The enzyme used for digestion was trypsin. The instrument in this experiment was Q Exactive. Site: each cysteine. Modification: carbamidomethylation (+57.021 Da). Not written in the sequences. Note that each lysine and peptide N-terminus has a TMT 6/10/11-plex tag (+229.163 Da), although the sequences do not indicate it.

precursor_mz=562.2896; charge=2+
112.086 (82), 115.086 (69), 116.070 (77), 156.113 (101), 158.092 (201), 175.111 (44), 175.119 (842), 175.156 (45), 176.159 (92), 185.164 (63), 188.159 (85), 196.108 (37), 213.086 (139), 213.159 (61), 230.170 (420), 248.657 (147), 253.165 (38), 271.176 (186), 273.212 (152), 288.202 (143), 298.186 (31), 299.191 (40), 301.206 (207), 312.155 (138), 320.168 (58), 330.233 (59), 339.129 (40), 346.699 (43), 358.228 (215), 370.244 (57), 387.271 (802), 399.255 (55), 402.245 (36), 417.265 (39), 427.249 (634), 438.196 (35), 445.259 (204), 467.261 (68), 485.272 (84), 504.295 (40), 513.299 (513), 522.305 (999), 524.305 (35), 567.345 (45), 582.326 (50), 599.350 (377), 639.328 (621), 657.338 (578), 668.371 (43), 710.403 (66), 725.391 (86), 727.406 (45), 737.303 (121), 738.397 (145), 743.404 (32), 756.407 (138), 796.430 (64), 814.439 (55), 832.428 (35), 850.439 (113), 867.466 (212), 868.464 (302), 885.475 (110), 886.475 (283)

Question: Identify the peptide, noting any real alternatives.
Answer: AGS[+79.9663]PDVLR (0.99)

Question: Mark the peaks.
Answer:
ion	m/z
y1	175.119
y3	387.271
b3-H3PO4	427.249
b5-H3PO4	639.328
p-H3PO4^2+	513.299
whole tag	230.170
y5	599.350
b2	358.228
b1	301.206
y1-NH3	158.092
y2-NH3	271.176
a1	273.212
b6-H3PO4	738.397
y2	288.202
int(PD)	213.086
int(PDV)	312.155
b5	737.303
y7-H3PO4	725.391
y4-NH3	485.272
imm(R-NH3)	112.086
int(VL-CO)	185.164
int(VL)	213.159
a2	330.233
y3-NH3	370.244
y5-NH3	582.326
y6-H3PO4	668.371
b4-H3PO4	524.305